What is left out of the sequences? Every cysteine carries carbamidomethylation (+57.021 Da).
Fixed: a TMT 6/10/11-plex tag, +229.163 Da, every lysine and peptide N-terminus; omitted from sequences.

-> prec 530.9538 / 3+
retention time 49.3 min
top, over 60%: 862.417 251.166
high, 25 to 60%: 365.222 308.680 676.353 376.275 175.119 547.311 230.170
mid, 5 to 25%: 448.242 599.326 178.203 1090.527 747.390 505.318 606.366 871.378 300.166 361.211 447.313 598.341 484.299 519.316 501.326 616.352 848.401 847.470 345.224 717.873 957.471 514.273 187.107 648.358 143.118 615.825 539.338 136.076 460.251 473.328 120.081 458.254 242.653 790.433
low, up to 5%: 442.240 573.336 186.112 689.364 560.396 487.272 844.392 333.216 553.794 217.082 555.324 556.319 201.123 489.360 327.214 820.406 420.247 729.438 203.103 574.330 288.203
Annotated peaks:
ion	m/z
y1 +R	175.12
y4 +GLR	501.33
y4++	251.17
y5 +N[+0.9840]	616.35
y5++	308.68
y6 +I	729.44
y6++	365.22
y8++ +AD	458.25
y11++ +SVE	615.83
b1 +M	361.21
b2 +S	448.24
b3 +V	547.31
b4 +E	676.35
b5 +A	747.39
b6 +D	862.42
b8 +IN[+0.9840]	1090.53
y4-NH3	484.30
y4-NH3++	242.65
y5-NH3	599.33
y5-NH3++	300.17
a1	333.22
a2	420.25
a3	519.32
a4	648.36
internal SV	187.11
internal GLR	327.21
internal N[+0.9840]GLR	442.24
whole tag	230.17
Proposed peptide: MSVEADIN[+0.9840]GLRR (confidence 99%)
Molecular formula: C63[13C]4H116N19[15N]O22S; Precursor error: -0.2 ppm; Bonds covered: 9 of 11; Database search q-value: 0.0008; Precursor neutral mass: 1589.840 Da; Order not fixed by the main ion series: G9-R11

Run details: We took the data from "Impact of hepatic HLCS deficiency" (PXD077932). Species: Mus musculus. Recorded for this sample: run type: fraction series; material: liver; genotype: Hlcs floxed; time: 24 h fasted; tmt mix: eGFP-injected control and iCre-injected Hlcs liver knockout; fraction: 18. Digested with trypsin. How were the spectra acquired? On Orbitrap Fusion Lumos, using HCD.